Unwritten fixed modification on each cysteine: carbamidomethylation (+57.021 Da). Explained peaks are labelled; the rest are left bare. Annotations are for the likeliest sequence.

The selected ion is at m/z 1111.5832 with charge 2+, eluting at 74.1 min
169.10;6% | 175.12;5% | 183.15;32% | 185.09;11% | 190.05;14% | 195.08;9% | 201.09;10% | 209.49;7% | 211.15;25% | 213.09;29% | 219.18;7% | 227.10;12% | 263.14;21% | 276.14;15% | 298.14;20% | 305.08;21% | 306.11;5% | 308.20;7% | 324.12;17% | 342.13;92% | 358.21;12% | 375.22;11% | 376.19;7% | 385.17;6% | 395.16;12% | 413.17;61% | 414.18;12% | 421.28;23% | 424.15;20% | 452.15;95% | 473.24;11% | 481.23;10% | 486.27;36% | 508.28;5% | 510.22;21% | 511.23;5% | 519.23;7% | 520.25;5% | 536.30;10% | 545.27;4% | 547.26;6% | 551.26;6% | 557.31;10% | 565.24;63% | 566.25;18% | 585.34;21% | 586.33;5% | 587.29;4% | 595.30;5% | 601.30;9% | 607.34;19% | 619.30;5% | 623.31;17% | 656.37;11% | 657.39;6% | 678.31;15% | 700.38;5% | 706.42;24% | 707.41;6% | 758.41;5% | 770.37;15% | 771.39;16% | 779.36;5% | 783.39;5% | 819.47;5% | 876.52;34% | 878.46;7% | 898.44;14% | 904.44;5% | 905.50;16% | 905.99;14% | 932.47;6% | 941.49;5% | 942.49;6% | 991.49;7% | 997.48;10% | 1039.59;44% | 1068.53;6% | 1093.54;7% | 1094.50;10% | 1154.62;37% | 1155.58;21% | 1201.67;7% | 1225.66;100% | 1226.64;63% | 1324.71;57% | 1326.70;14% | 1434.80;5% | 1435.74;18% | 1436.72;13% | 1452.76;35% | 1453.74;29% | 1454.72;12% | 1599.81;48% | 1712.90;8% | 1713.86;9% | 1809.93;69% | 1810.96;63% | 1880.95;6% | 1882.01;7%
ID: no peptide assigned
Observed mass: 2221.152 Da

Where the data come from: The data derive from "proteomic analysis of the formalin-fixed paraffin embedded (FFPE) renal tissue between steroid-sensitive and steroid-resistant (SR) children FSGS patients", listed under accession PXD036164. Sample from Homo sapiens. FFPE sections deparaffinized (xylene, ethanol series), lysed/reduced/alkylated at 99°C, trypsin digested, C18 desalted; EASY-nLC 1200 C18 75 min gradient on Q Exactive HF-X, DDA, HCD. Sample conditions: material: kidney biopsy, formalin-fixed paraffin-embedded; clinical group: focal segmental glomerulosclerosis (children). The digestion used trypsin. Frag. method: HCD.